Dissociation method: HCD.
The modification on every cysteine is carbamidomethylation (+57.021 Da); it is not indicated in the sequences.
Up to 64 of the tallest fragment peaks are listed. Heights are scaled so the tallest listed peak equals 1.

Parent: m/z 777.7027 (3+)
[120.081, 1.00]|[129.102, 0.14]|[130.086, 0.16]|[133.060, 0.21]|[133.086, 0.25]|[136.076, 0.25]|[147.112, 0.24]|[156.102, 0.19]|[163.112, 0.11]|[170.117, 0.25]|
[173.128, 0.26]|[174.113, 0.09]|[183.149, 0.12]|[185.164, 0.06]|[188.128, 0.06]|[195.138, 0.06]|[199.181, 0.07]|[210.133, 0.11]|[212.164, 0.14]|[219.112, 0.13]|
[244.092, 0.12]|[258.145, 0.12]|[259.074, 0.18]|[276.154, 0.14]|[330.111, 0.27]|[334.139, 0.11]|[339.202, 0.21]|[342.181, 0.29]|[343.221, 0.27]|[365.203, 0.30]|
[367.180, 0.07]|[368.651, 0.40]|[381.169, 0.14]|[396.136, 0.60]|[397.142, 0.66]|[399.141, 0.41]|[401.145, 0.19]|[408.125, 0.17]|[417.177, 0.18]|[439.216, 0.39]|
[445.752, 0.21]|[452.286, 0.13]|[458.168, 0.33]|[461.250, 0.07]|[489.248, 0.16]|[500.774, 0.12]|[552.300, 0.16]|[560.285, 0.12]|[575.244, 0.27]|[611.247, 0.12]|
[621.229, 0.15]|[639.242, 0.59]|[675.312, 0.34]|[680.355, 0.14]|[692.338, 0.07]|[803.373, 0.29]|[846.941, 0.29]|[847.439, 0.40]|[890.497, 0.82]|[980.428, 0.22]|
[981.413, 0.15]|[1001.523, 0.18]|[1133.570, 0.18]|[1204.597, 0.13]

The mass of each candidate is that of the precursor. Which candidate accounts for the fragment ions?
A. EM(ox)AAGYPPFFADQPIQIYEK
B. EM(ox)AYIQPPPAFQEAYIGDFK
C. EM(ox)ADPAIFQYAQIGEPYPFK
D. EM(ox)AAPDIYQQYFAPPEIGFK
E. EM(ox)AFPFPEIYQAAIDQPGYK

The answer is A, EM(ox)AAGYPPFFADQPIQIYEK. Matched b and y ions stand at 12 for A, 1 for B, 1 for C, 1 for D and 1 for E.

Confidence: very high, 99%
Matched peaks:
| m/z | ion |
|---|---|
| 120.08 | immonium F |
| 890.50 | y(7) |
| 639.24 | b(6) |
| 847.44 | y(14)(2+) isotope |
| 439.22 | y(3) |
| 675.31 | int PPFFAD |
| 458.17 | b(5)-H2O |
| 342.18 | int PPF |
| 846.94 | y(14)(2+) |
| 575.24 | b(6)-CH4SO |
| 330.11 | b(3)-H2O |
| 136.08 | immonium Y |
| 147.11 | y(1) |
| 980.43 | b(9) |
| 339.20 | int QPI |
| 445.75 | y(7)(2+) |
| 401.15 | b(4)-H2O |
| 259.07 | b(2)-H2O |
| 1001.52 | y(8)-NH3 |
| 1133.57 | y(9) |
| 130.09 | y(1)-NH3 |
| 552.30 | y(4) |
| 489.25 | int PPFF |
| 621.23 | b(6)-H2O |
| 276.15 | y(2) |
| 680.36 | y(5) |
| 129.10 | y(1)-H2O |
| 219.11 | int FA |
| 1204.60 | y(10) |
| 452.29 | int PIQI |
| 611.25 | a(6) |
| 560.29 | int PPFFA |
| 258.15 | y(2)-H2O |
| 244.09 | int DQ |
| 500.77 | y(8)-H2O(2+) |
| 334.14 | int FAD |